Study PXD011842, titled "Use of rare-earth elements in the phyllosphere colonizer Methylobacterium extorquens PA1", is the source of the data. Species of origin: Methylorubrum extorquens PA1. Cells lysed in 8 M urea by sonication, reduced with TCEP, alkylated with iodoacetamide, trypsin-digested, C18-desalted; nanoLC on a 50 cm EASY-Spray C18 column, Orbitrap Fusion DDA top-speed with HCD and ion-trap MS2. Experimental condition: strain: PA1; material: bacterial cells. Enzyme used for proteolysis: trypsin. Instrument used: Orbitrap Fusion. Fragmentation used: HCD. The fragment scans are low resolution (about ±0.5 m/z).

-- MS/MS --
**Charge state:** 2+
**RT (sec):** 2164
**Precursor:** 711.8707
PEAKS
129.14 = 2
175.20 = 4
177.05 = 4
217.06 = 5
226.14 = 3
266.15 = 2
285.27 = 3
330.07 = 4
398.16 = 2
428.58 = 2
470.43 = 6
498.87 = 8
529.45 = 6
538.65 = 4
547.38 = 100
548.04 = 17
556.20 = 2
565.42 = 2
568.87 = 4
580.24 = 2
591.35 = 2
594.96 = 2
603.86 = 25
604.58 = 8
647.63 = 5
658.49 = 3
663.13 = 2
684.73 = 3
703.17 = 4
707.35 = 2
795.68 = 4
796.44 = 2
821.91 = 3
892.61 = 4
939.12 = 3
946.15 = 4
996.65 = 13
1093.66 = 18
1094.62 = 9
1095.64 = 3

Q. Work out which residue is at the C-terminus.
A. Arginine [R].

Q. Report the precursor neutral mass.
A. The m/z less the proton mass (1.00728), all multiplied by 2, is 1421.727 Da.

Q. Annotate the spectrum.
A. y1 +R (175.20), y4 +QLI (529.45), y5 +E (658.49), y8++ +GSH (470.43), y9 +G (996.65), y9++ (498.87), y10 +P (1093.66), y10++ (547.38), y11++ +L (603.86), b2 +TD (217.06), y10 iso1 (1094.62)

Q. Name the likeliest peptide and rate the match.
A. TDLPGGSHEQLIR
Estimated probability: 99%

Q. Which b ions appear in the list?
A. b2.